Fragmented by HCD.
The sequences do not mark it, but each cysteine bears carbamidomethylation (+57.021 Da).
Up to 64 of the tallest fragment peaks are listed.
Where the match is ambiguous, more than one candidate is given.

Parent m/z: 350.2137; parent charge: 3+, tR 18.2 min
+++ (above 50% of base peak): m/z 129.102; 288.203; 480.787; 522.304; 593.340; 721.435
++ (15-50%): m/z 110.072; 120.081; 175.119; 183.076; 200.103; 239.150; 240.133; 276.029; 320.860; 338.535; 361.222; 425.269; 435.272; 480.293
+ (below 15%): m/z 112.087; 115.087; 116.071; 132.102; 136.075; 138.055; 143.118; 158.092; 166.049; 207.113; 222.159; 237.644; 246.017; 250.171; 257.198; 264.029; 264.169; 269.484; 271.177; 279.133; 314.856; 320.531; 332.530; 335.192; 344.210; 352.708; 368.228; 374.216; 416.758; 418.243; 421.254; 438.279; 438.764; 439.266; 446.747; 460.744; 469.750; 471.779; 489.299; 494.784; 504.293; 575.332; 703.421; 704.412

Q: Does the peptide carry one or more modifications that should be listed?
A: No modification to report.

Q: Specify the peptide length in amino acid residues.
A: Its length is 9 residues.

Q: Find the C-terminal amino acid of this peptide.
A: Arginine, written R.

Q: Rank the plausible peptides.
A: {"AQKKASFLR": "high"}

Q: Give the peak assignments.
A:
175.119,y1
288.203,y2
435.272,y3
522.304,y4
593.340,y5
721.435,y6
361.222,y6++
425.269,y7++
489.299,y8++
200.103,b2
264.169,b5++
158.092,y1-NH3
271.177,y2-NH3
418.243,y3-NH3
504.293,y4-H2O
575.332,y5-H2O
703.421,y6-H2O
704.412,y6-NH3
352.708,y6-NH3++
416.758,y7-NH3++
480.293,y8-H2O++
480.787,y8-NH3++
183.076,b2-NH3
438.279,b4-H2O
439.266,b4-NH3
344.210,parent-H2O+++
257.198,int(KK)
112.087,imm. R-NH3
120.081,imm. F

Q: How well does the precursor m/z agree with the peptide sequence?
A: By calculation the m/z is 350.2136, which means an error of +0.3 ppm.

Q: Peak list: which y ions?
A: y1, y2, y3, y4, y5, y6, y7 and y8.

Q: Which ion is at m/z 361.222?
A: The annotation at m/z 361.222 is y6++, which stands for the last 6 residues (KASFLR), charge 2+.

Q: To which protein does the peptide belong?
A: Large ribosomal subunit protein uL18 (RPL5, P46777), residues 281 to 289.